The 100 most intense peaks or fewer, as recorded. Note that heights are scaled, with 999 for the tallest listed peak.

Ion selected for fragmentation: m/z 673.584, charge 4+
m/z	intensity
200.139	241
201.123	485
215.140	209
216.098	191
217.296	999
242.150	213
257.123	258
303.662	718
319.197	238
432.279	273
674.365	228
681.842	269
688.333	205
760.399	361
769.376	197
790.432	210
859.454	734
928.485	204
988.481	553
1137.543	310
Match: AGQLKFDVSNEDIHMNMESLLTAK (90%)
Elemental formula: C115H187N31O39S2; Calculated mass: 2690.3044 Da; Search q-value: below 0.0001; Protein match: Argininosuccinate lyase (argH, Q8DVX5); Protein positions: 76-99; Order not fixed by the main ion series: A1-Q3, L4-D7, S9-H14, M15-L20, T22-K24
Assignments: y3 at 319.197, y4 at 432.279, y10 at 1137.543, b3 at 257.123, b7 at 760.399, b8 at 859.454, y2-H2O at 200.139, y2-NH3 at 201.123, b9-H2O at 928.485, b14-NH3^2+ at 769.376, int. QL at 242.150

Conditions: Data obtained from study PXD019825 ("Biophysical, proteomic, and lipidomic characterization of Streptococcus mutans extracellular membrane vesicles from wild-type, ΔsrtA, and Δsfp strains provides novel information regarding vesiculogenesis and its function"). The specimen is from Streptococcus mutans serotype C. Conditions of this sample: material: cytoplasmic membrane; medium: Terleckyj defined medium; genotype: wild type. Digestion was done with trypsin. Tandem mass spectra were obtained on Q Exactive HF.